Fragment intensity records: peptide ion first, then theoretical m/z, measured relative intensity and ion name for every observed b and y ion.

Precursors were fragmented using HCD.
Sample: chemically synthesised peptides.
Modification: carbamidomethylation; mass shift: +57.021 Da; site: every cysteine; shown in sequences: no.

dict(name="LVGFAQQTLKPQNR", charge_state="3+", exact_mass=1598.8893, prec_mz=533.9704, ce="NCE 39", mz_values=[514.273, 175.119, 856.500, 642.368, 984.559, 755.452, 213.160, 694.376, 592.331, 1112.617, 270.181, 289.162, 1183.654, 556.812, 492.783, 744.404, 321.688, 417.220], intensity_values=[100, 44, 36, 31, 26, 23, 22, 17, 12, 8, 6, 4, 4, 4, 4, 4, 3, 3], annotation=["y4", "y1", "y7", "y5", "y8", "y6", "b2", "y12++", "y10++", "y9", "b3", "y2", "y10", "y9++", "y8++", "b7", "y5++", "y3"])

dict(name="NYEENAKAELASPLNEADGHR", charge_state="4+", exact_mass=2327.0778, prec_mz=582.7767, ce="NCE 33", mz_values=[504.746, 798.349, 555.263, 369.199, 684.306, 484.226, 548.263, 1008.486, 278.114, 911.433, 175.119, 583.781, 399.678, 407.156, 641.317, 1095.518, 456.220, 740.363, 336.833, 1049.453, 640.323, 525.230, 312.178, 598.303, 721.279, 342.657, 660.807, 1166.555, 536.199, 581.772, 617.291, 365.844, 920.411, 242.617, 804.410, 704.844, 1320.607], intensity_values=[100, 82, 58, 49, 40, 39, 35, 30, 21, 19, 17, 15, 12, 10, 6, 6, 6, 6, 5, 5, 5, 4, 4, 4, 4, 3, 3, 3, 3, 3, 3, 2, 2, 2, 2, 2, 2], annotation=["y9++", "y7", "y5", "y3", "y6", "y4", "y10++", "y9", "b2", "y8", "y1", "y11++", "y7++", "b3", "y18+++", "y10", "y8++", "y14++", "y9+++", "b9", "y12++", "b9++", "y2", "y17+++", "b6", "y6++", "b12++", "y11", "b4", "b10++", "b11++", "y10+++", "b8", "y4++", "y15++", "y13++", "b12"])

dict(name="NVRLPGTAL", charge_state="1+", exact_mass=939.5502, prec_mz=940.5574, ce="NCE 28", mz_values=[458.261, 483.304, 370.220, 571.345, 809.463, 214.119], intensity_values=[100, 58, 53, 23, 21, 10], annotation=["y5", "b4", "b3", "y6", "b8", "b2"])

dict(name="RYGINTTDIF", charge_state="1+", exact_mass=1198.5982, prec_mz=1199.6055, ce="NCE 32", mz_values=[921.442, 1034.526, 604.320, 320.172, 490.277, 806.416, 705.368], intensity_values=[100, 6, 5, 3, 3, 3, 2], annotation=["b8", "b9", "b5", "b2", "b4", "b7", "b6"])

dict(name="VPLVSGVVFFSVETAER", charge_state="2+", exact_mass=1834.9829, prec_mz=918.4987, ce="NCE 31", mz_values=[1427.717, 310.213, 1184.595, 1085.526, 197.128, 1340.684, 1283.663, 553.334, 409.281, 938.458, 1526.785, 175.119, 652.403, 1639.869], intensity_values=[100, 82, 78, 58, 50, 48, 26, 26, 26, 22, 21, 19, 19, 18], annotation=["y13", "b3", "y10", "y9", "b2", "y12", "y11", "b6", "b4", "y8", "y14", "y1", "b7", "y15"])

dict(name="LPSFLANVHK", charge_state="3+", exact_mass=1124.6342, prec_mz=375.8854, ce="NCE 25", mz_values=[506.782, 568.320, 681.404, 445.245, 497.283, 915.505, 458.256, 828.473, 284.172, 147.113, 383.240, 414.740, 341.206, 211.144, 558.329, 284.664, 249.145, 298.176, 192.124, 629.366, 743.409, 490.272, 142.589, 842.477], intensity_values=[100, 46, 35, 27, 26, 26, 25, 24, 23, 10, 10, 10, 7, 6, 6, 4, 2, 2, 1, 1, 1, 1, 1, 1], annotation=["y9++", "y5", "y6", "b4", "y4", "y8", "y8++", "y7", "y2", "y1", "y3", "y7++", "y6++", "b2", "b5", "y5++", "y4++", "b3", "y3++", "b6", "b7", "b9++", "y2++", "b8"])

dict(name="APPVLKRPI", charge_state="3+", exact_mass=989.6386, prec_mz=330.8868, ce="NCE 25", mz_values=[411.782, 460.308, 626.435, 725.503, 513.351, 822.556, 169.097, 363.255, 385.256, 229.155, 313.721, 365.218, 257.179, 266.150], intensity_values=[100, 99, 37, 14, 13, 13, 6, 6, 5, 3, 2, 1, 1, 1], annotation=["y7++", "y8++", "y5", "y6", "y4", "y7", "b2", "y6++", "y3", "y2", "y5++", "b4", "y4++", "b3"])

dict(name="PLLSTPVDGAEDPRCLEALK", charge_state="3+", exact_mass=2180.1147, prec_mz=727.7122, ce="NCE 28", mz_values=[835.414, 493.776, 985.996, 929.454, 211.144, 885.938, 324.228, 679.840, 1195.584, 1042.538, 512.308, 411.260, 147.113, 737.354, 331.234, 823.456, 260.197, 786.888, 961.470, 1358.673, 1101.572, 1230.615, 460.277, 925.951, 573.361], intensity_values=[100, 96, 69, 62, 60, 26, 24, 18, 12, 11, 7, 7, 6, 5, 4, 4, 3, 3, 3, 2, 2, 1, 1, 1, 1], annotation=["y15++", "y8++", "y18++", "y17++", "b2", "y16++", "b3", "y12++", "b12", "y19++", "b5", "b4", "y1", "y13++", "y3", "b8", "y2", "y14++", "b18++", "y12", "y9", "y10", "y4", "b17++", "y5"])

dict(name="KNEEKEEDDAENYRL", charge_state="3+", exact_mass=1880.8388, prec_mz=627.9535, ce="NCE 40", mz_values=[765.389, 565.309, 694.352, 880.416, 995.443, 451.266, 1124.485, 501.230, 1253.528, 288.203, 132.102, 629.325, 498.225, 372.188, 691.315, 559.236, 444.209, 501.722, 887.411, 1002.437, 594.754, 379.688], intensity_values=[100, 92, 76, 56, 39, 35, 30, 26, 22, 20, 15, 12, 11, 10, 10, 9, 7, 7, 6, 6, 4, 3], annotation=["y6", "y4", "y5", "y7", "y8", "y3", "y9", "b4", "y10", "y2", "y1", "b5", "y8++", "b3", "y11++", "b9++", "b7++", "b8++", "b7", "b8", "b10++", "b6++"])

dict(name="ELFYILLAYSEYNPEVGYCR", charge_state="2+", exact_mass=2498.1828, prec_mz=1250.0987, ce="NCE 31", mz_values=[880.398, 1373.579, 1536.642, 555.234, 1607.679, 666.350, 994.441, 390.202, 553.266, 1157.504, 779.434, 654.303, 243.134, 1286.547, 1720.764, 963.555, 892.518, 335.150, 175.119, 1833.848, 1126.618], intensity_values=[100, 72, 70, 69, 55, 46, 46, 40, 37, 36, 36, 30, 25, 22, 22, 18, 15, 14, 7, 6, 5], annotation=["y7", "y11", "y12", "y4", "y13", "b5", "y8", "b3", "b4", "y9", "b6", "y5", "b2", "y10", "y14", "b8", "b7", "y2", "y1", "y15", "b9"])

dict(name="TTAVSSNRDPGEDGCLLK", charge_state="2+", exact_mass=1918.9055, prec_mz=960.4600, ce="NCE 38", mz_values=[932.443, 147.113, 274.140, 1330.587, 260.197, 590.333, 203.103, 988.477, 1547.639, 1387.608, 817.416, 1215.560, 373.281, 373.208], intensity_values=[100, 60, 37, 37, 32, 31, 27, 25, 22, 21, 20, 19, 16, 9], annotation=["b9", "y1", "b3", "b13", "y2", "y5", "b2", "y9", "b15", "b14", "b8", "b12", "y3", "b4"])

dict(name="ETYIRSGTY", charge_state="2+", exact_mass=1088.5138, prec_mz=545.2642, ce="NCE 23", mz_values=[583.283, 182.081, 859.431, 696.367, 430.219, 231.098, 283.129, 908.447, 427.182, 394.161, 663.346, 960.479, 480.743, 807.400, 340.150, 507.245, 750.378, 348.687], intensity_values=[100, 84, 65, 44, 22, 21, 18, 14, 9, 8, 5, 5, 4, 3, 3, 2, 2, 1], annotation=["y5", "y1", "y7", "y6", "y7++", "b2", "y2", "b8", "y4", "b3", "b5", "y8", "y8++", "b7", "y3", "b4", "b6", "y6++"])

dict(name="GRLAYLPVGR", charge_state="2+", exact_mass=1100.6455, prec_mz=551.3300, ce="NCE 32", mz_values=[888.530, 674.398, 775.446, 428.262, 704.409, 175.119, 927.541, 214.130, 541.346, 870.520, 561.314, 386.229, 232.140, 337.703, 522.819, 271.176, 398.251, 327.214, 331.209], intensity_values=[100, 98, 77, 67, 58, 53, 38, 38, 36, 33, 23, 17, 11, 6, 6, 6, 5, 5, 3], annotation=["y8", "b6", "y7", "y4", "y6", "y1", "b9", "b2", "y5", "b8", "b5", "b7++", "y2", "b6++", "y9++", "y5++", "b4", "b3", "y3"])